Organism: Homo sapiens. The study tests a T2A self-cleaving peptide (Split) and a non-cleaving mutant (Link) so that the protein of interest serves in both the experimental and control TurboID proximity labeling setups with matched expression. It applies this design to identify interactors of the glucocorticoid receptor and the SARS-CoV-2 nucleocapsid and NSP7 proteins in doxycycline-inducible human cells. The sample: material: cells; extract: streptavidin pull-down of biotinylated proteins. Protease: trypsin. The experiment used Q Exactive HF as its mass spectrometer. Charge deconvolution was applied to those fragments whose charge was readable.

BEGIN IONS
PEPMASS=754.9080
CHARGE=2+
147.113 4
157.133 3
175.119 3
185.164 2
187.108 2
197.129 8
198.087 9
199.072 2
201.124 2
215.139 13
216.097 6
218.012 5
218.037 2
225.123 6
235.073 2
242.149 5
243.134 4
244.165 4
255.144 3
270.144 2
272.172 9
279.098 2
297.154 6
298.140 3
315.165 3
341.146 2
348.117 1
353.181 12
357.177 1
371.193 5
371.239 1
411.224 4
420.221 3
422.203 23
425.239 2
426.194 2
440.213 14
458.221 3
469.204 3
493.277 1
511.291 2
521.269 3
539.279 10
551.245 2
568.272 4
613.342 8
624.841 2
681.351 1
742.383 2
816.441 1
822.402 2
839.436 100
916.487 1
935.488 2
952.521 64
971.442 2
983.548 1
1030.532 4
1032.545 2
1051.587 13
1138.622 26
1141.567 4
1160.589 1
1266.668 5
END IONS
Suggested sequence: EIQSVLPENQVPR 0.99
Elemental formula: C65H109N19O22
Theoretical neutral mass: 1507.7995 Da
Share of listed intensity explained: 79%
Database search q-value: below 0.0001
Species: Homo sapiens
Observed mass: 1507.801 Da
Fragment assignments:
175.119 y1
187.108 int. SV
197.129 int. VP
198.087 int. QS-H2O
215.139 a2
216.097 int. QS
225.123 b2-H2O
242.149 int. IQ
243.134 b2
255.144 y2-NH3
272.172 y2
297.154 int. QSV-H2O
315.165 int. QSV
341.146 int. PEN
353.181 b3-H2O
371.193 b3
371.239 y3
420.221 y7^2
440.213 b4-H2O
458.221 b4
469.204 int. PENQ
539.279 b5-H2O
568.272 int. PENQV
613.342 y5
624.841 y11-H2O^2
742.383 y6
822.402 y7-NH3
839.436 y7
935.488 y8-NH3
952.521 y8
1051.587 y9
1138.622 y10
1266.668 y11